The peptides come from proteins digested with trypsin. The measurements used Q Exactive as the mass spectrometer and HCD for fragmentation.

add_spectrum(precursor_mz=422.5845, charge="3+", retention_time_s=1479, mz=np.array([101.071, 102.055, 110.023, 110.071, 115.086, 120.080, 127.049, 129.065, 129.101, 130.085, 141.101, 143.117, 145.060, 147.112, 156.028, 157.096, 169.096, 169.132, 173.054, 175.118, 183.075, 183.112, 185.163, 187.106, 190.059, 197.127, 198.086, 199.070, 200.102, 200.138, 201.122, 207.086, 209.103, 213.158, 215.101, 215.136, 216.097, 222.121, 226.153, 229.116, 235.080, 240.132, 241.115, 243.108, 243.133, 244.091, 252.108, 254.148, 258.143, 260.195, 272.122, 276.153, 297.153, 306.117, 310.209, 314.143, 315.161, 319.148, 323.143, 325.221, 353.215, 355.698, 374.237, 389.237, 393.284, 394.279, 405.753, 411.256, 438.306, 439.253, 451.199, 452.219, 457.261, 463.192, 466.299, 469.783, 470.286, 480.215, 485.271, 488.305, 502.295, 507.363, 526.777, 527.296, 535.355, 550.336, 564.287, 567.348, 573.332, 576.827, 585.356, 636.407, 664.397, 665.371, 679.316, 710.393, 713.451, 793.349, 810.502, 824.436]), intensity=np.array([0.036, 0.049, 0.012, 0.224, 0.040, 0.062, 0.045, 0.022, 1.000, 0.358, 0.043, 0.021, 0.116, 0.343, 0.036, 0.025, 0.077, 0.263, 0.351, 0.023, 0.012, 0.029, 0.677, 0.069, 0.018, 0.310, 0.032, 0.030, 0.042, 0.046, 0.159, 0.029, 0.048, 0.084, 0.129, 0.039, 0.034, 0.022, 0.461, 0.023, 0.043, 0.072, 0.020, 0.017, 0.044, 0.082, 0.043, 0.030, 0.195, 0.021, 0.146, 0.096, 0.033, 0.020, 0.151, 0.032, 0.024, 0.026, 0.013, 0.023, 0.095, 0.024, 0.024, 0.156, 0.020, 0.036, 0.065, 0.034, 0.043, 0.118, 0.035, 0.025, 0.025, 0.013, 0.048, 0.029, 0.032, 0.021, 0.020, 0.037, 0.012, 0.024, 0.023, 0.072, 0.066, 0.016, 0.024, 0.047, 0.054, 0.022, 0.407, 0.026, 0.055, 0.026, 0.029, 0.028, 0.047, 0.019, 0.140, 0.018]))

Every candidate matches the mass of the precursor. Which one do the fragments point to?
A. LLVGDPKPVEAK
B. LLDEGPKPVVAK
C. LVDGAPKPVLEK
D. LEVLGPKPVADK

C
Count the b and y ions that match: 2 for A, 2 for B, 13 for C and 3 for D.

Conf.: firm
Explained peaks: 102.055 (E immonium); 129.101 (y1-H2O); 130.085 (y1-NH3); 147.112 (y1); 185.163 (a2); 213.158 (b2); 244.091 (internal-DGA); 258.143 (y2-H2O); 272.122 (internal-VDG); 276.153 (y2); 310.209 (internal-PVL); 325.221 (internal-KPV); 389.237 (y3); 405.753 (y7^2+); 438.306 (internal-KPVL); 439.253 (b9^2+); 469.783 (y9^2+); 470.286 (y9^2+ 13C); 488.305 (y4); 527.296 (y10^2+); 535.355 (internal-PKPVL); 567.348 (y5-H2O); 576.827 (y11^2+); 585.356 (y5); 664.397 (internal-PKPVLE); 713.451 (y6); 810.502 (y7)